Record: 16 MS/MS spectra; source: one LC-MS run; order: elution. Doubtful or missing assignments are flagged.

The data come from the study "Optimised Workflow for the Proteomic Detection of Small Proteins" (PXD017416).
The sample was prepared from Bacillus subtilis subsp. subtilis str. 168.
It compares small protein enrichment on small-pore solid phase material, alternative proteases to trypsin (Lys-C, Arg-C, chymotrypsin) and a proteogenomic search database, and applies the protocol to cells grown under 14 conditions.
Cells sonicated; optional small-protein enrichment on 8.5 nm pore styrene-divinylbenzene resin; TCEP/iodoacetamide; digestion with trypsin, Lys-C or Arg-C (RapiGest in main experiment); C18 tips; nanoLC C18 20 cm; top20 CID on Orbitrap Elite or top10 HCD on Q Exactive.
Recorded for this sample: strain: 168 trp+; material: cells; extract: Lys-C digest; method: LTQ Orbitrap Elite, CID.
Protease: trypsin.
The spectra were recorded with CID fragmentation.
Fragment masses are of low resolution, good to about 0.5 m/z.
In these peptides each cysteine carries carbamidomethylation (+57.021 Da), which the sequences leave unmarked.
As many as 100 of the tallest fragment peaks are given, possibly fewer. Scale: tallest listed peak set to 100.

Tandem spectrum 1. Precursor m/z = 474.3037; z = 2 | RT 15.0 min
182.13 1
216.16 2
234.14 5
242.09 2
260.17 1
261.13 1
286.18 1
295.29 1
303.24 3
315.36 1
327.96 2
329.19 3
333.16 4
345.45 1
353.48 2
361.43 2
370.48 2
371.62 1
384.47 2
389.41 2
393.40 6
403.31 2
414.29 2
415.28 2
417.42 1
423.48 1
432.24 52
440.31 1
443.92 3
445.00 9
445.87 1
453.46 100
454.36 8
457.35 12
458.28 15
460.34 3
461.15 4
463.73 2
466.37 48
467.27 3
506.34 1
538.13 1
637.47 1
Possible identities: not identified

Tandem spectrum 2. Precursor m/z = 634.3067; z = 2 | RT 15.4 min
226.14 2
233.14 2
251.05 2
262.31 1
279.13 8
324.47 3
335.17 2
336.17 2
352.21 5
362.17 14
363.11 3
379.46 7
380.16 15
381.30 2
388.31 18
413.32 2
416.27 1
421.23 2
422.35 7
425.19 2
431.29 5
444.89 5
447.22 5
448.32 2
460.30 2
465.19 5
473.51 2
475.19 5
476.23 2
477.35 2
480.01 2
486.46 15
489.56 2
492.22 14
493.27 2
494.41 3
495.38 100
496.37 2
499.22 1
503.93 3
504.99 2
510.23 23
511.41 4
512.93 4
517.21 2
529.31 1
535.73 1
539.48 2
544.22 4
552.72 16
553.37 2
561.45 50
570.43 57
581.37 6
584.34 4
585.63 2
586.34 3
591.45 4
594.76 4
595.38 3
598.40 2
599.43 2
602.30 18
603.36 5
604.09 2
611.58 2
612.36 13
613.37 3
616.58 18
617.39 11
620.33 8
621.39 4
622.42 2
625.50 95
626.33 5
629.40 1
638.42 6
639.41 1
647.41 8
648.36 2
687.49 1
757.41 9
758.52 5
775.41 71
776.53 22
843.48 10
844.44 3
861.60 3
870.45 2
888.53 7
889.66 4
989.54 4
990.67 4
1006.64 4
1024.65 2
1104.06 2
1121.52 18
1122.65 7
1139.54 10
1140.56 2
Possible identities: {"YDTIHGRYDK": 0.99}
Molecular formula: C56H82N16O18
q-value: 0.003
Taxon: Bacillus subtilis
Marked peaks: y3 (425.19) | y4 (581.37) | y5 (638.42) | y6 (775.41) | y6(2+) (388.31) | y7 (888.53) | y8(2+) (495.38) | b2 (279.13) | b3 (380.16) | b4 (493.27) | b7 (843.48) | b8 (1006.64) | b9 (1121.52) | b9(2+) (561.45) | y5-H2O (620.33) | y6-H2O (757.41) | y8-H2O(2+) (486.46) | b3-H2O (362.17) | b4-H2O (475.19) | b5-H2O (612.36) | a3 (352.21) | a4 (465.19) | a5 (602.30) | prec-H2O(2+) (625.50) | b3-H2O 13C (363.11) | b3 13C (381.30) | b4-H2O 13C (476.23) | b5-H2O 13C (613.37) | y5 13C (639.41) | y6-H2O 13C (758.52) | y6 13C (776.53) | b7 13C (844.44) | y7 13C (889.66) | b9 13C (1122.65)

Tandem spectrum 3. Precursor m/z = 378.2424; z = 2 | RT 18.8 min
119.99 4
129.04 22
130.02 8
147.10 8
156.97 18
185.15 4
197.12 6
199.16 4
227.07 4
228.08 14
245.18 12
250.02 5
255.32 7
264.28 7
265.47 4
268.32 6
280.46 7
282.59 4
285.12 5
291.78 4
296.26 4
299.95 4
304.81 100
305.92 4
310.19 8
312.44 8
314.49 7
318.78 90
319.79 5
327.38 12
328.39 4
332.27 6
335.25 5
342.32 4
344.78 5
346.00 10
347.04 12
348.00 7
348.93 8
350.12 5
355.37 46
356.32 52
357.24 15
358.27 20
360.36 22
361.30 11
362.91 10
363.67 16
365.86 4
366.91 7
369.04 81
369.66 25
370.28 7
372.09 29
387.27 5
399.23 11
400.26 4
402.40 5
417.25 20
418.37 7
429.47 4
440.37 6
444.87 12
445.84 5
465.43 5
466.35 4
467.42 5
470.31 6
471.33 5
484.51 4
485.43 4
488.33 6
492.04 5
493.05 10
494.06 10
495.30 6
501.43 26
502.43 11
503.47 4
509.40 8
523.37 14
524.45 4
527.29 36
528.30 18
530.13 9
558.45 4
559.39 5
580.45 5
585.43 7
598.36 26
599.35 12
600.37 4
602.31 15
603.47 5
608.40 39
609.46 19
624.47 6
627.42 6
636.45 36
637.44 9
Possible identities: {"KVGLPNK": 0.40}
Marked peaks: y1 (147.10) | y3 (358.27) | y6 (627.42) | b2 (228.08) | b3 (285.12) | y1-H2O (129.04) | prec-H2O(2+) (369.04)

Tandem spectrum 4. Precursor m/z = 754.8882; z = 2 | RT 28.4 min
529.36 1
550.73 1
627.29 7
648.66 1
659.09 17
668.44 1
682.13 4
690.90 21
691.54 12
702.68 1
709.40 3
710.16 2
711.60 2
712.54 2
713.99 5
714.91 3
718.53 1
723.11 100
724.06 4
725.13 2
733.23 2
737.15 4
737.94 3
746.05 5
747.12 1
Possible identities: no confident match

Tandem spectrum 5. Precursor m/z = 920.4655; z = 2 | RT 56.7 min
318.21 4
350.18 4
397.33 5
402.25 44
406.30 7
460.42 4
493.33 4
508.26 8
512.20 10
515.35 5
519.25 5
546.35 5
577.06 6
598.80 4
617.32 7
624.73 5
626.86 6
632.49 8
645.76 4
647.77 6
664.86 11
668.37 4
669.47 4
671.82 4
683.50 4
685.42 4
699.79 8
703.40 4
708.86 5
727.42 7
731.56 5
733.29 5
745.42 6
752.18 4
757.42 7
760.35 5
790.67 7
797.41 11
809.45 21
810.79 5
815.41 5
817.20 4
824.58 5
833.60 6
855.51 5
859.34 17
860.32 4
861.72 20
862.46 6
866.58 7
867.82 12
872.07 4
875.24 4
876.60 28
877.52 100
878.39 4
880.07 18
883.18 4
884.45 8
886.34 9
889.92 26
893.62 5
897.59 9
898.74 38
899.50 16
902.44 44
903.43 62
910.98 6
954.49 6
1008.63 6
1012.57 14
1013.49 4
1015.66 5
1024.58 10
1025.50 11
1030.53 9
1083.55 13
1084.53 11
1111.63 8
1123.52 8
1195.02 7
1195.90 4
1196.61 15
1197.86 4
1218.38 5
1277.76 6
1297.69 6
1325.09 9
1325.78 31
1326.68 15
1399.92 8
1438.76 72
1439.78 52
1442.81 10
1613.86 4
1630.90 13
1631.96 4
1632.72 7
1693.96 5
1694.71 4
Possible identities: not identified

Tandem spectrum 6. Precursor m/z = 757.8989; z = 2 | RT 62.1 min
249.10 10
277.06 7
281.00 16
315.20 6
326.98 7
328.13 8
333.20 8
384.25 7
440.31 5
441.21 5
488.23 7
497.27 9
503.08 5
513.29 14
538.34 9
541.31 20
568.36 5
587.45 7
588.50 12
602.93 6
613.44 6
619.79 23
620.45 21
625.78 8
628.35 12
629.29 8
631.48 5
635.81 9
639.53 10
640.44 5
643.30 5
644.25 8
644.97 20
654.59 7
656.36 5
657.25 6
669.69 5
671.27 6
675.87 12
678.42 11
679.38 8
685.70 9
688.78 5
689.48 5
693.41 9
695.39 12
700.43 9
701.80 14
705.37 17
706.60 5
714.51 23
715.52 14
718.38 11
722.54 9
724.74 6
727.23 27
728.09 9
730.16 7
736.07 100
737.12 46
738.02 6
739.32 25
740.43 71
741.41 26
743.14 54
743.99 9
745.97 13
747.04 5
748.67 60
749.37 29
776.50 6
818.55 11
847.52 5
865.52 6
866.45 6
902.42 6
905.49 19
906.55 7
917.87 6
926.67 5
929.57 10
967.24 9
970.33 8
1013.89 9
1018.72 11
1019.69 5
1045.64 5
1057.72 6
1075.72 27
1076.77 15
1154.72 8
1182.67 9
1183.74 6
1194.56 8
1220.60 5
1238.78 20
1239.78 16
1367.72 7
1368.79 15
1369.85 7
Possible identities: {"LYYGLSLRSEGEK": 0.98}
Molecular formula: C68H107N17O22
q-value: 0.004
Taxon: Bacillus subtilis
Marked peaks: y3 (333.20) | y6 (705.37) | y7 (818.55) | y8 (905.49) | y9 (1018.72) | y10 (1075.72) | y10(2+) (538.34) | y11 (1238.78) | b3 (440.31) | b4 (497.27) | b10 (1182.67) | b12 (1368.79) | y3-H2O (315.20) | y10-H2O (1057.72) | a10 (1154.72) | prec-H2O(2+) (748.67) | y8 13C (906.55) | y9 13C (1019.69) | y10 13C (1076.77) | b10 13C (1183.74) | b12 13C (1369.85)

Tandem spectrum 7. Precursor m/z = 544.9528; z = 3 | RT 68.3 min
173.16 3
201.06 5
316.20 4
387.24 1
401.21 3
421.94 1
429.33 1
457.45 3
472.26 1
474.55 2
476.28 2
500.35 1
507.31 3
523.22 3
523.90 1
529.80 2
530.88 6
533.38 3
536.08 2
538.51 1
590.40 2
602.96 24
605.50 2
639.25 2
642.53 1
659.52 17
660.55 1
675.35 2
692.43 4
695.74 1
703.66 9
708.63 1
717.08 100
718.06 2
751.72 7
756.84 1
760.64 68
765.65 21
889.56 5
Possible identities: {"LSDIEQRVSESIEK": 0.99}
Molecular formula: C68H117N19O27
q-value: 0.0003
Taxon: Bacillus subtilis
Marked peaks: y4 (476.28) | y6 (692.43) | y8(2+) (474.55) | y10(2+) (602.96) | y11(2+) (659.52) | y12(2+) (717.08) | y13(2+) (760.64) | b2 (201.06) | b3 (316.20) | a2 (173.16) | a4 (401.21)

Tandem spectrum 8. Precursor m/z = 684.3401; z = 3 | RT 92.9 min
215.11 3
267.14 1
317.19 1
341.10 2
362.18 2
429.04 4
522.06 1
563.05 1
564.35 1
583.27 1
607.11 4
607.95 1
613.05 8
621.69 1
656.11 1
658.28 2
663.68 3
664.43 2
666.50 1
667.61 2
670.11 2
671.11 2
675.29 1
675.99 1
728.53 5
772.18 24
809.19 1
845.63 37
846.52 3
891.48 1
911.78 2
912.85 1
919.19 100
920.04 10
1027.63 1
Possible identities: {"TLFFSDVQARGAYPGYMK": 0.90}
Molecular formula: C95H139N23O26S
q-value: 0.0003
Taxon: Bacillus subtilis
Marked peaks: y12(2+) (671.11) | y13(2+) (728.53) | y14(2+) (772.18) | y15(2+) (845.63) | y16(2+) (919.19) | b2 (215.11)

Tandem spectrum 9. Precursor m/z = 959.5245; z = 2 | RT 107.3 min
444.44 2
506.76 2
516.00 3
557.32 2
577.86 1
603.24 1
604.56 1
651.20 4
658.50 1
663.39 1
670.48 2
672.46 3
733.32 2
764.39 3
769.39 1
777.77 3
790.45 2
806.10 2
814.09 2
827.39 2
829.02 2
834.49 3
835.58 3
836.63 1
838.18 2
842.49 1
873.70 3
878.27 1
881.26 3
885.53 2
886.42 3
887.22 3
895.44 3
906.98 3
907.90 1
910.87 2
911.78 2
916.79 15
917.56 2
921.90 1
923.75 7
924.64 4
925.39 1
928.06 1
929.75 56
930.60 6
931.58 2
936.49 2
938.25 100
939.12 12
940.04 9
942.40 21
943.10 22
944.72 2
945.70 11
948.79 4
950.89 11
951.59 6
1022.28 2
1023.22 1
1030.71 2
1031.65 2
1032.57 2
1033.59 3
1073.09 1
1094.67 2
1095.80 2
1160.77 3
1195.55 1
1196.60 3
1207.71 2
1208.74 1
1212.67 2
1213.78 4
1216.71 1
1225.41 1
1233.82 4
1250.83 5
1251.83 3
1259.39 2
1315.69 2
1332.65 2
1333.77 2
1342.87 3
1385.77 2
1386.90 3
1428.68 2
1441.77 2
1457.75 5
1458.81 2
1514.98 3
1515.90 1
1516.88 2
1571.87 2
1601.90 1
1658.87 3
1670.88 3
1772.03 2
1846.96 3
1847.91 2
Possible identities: none found

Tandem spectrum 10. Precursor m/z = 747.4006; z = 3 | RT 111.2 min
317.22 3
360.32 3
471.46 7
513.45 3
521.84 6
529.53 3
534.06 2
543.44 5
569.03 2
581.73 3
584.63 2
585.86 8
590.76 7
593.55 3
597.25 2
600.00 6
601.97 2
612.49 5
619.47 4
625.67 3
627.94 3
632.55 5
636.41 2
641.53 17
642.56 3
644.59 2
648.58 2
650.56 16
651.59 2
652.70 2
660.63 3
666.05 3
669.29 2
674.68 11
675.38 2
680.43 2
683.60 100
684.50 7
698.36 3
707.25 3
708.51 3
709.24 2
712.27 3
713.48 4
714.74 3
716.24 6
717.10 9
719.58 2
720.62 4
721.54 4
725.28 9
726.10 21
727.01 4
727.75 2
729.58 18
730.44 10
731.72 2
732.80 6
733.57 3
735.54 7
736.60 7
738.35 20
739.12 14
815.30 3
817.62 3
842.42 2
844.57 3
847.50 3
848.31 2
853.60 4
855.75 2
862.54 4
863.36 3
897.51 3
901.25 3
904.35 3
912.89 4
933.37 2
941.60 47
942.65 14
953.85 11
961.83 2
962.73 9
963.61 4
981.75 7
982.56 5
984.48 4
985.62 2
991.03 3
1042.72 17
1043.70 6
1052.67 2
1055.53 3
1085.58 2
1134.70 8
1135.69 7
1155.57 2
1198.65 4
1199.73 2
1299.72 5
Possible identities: unknown

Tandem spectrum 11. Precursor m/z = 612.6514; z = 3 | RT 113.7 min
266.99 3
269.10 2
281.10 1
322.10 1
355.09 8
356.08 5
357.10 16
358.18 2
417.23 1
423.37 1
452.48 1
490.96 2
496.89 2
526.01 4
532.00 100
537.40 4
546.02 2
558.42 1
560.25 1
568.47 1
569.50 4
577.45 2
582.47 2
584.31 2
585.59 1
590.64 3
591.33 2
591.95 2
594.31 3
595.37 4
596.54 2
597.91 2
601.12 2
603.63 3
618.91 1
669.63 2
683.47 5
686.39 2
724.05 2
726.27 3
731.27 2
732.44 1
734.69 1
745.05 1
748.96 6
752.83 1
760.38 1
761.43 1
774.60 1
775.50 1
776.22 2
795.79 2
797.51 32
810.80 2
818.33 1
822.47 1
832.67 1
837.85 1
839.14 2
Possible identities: {"ELPMEYAVEMNRLIK": 0.99}
Molecular formula: C81H134N20O24S2
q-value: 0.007
Taxon: Bacillus subtilis
Marked peaks: y9(2+) (537.40) | y11(2+) (683.47) | y12(2+) (748.96) | y13(2+) (797.51) | b9(2+) (532.00)

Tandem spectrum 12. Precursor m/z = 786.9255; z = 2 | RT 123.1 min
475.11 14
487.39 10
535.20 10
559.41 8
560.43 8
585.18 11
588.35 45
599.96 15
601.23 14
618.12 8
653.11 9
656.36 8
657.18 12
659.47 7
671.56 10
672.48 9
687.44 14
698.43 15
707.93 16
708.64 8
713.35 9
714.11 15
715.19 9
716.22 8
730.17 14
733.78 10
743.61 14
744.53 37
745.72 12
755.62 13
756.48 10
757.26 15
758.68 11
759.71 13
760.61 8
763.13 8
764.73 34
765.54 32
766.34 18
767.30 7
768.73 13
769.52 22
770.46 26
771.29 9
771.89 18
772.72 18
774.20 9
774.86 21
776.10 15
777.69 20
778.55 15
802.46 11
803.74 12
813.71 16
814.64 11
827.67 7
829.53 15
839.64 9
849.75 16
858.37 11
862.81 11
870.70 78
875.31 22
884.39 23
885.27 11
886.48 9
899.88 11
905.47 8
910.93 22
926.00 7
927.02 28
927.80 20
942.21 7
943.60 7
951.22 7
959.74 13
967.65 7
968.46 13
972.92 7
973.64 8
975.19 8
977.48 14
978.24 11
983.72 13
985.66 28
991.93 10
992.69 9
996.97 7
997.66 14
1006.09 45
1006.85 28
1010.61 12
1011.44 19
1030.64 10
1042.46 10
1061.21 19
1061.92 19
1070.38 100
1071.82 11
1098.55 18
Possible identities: not identified

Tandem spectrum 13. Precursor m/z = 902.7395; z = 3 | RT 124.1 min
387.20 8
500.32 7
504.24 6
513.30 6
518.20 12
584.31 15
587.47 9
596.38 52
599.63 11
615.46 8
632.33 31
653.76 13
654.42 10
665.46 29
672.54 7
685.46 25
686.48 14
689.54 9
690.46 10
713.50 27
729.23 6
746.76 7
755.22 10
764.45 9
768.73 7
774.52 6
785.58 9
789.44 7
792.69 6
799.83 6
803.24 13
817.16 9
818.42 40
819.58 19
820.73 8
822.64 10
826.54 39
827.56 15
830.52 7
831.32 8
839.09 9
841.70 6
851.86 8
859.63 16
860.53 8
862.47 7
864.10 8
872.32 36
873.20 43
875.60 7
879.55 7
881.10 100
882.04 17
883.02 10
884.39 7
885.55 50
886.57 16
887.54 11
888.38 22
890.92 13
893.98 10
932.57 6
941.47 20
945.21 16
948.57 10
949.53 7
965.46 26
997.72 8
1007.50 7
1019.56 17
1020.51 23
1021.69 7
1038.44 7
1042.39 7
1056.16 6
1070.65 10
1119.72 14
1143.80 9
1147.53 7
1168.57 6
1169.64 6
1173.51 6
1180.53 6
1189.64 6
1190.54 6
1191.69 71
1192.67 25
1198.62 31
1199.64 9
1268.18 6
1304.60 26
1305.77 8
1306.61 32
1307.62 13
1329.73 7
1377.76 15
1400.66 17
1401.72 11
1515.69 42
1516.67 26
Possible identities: unassigned

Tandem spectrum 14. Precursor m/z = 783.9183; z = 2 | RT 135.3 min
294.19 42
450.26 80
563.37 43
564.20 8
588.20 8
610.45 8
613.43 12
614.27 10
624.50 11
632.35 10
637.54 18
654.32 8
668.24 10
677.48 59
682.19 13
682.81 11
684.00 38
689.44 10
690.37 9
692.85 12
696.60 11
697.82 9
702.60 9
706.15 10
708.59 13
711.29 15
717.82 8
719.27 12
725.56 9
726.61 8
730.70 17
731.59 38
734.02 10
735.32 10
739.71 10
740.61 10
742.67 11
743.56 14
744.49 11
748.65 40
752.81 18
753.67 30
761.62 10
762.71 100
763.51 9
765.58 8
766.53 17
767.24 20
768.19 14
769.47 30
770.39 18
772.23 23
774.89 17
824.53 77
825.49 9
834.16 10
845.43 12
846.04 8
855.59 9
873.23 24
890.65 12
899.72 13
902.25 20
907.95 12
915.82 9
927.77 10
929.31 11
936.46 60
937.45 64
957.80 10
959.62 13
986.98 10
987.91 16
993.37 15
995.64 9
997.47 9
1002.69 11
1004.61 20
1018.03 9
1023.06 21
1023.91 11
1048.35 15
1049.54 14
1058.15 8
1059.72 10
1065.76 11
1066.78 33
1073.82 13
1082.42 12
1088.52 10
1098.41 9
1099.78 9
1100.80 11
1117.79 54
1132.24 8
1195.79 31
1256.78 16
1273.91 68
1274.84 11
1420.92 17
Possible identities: no peptide assigned

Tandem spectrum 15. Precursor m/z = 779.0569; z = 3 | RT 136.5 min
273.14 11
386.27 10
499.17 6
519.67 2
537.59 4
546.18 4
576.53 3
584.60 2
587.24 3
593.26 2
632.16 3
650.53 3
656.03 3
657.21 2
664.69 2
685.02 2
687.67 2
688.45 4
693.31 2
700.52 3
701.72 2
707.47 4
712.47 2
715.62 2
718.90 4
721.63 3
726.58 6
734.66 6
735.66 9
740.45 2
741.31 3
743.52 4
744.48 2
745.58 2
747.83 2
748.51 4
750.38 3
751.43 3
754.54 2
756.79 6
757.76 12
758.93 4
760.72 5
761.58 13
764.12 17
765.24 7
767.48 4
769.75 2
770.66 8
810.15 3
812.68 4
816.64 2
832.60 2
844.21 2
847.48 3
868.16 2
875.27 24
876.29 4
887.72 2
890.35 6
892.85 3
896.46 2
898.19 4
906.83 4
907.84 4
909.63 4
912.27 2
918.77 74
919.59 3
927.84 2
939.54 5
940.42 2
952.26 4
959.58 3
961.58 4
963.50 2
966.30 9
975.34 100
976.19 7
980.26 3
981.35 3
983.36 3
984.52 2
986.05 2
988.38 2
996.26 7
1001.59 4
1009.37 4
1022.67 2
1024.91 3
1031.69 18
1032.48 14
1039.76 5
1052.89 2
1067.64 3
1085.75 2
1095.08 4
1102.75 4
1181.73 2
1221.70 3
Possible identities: unknown

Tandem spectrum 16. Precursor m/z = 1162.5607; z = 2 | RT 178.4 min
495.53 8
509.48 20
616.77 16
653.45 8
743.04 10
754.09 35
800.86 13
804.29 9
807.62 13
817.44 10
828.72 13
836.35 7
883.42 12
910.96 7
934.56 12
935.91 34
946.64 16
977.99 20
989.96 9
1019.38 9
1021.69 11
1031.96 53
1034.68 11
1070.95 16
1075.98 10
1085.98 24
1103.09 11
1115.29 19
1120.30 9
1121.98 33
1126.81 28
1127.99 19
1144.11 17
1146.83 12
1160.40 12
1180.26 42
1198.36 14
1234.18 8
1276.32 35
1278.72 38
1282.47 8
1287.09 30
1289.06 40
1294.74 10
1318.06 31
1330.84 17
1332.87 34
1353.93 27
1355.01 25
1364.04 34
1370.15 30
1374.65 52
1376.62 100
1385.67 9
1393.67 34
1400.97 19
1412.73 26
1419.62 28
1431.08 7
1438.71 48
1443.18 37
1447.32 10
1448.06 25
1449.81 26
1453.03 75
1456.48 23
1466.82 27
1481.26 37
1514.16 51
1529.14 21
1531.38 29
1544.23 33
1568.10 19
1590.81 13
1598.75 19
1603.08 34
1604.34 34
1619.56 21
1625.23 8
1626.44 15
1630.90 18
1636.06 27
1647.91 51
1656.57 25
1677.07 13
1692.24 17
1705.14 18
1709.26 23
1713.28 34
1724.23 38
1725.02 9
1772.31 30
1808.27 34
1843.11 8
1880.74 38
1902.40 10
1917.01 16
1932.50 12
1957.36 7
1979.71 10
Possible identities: no peptide assigned